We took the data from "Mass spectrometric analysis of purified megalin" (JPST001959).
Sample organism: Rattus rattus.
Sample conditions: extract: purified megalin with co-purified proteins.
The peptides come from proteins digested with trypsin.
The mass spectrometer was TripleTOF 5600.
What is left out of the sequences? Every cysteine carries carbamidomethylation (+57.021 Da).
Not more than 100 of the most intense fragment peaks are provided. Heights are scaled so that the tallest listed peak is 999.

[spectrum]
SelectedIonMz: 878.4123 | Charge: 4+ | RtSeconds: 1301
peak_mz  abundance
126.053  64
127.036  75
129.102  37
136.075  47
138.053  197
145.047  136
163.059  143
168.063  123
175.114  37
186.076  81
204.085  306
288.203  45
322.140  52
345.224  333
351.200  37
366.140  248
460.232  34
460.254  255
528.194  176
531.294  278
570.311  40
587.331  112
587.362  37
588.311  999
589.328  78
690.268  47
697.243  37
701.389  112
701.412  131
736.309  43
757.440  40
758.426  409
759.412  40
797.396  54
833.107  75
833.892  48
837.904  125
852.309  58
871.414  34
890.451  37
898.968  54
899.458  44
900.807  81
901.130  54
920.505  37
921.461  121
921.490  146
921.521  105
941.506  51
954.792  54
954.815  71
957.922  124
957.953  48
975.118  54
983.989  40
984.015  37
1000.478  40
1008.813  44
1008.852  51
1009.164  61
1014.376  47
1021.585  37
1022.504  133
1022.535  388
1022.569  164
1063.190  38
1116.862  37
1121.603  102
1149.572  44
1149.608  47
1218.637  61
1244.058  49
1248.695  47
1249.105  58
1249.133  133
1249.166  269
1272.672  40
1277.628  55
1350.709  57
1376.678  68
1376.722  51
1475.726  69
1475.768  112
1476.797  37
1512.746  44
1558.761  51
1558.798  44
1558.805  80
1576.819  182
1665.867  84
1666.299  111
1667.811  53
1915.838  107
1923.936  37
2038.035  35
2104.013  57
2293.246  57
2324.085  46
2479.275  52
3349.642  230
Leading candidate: no reliable match
Measured neutral mass: 3509.620 Da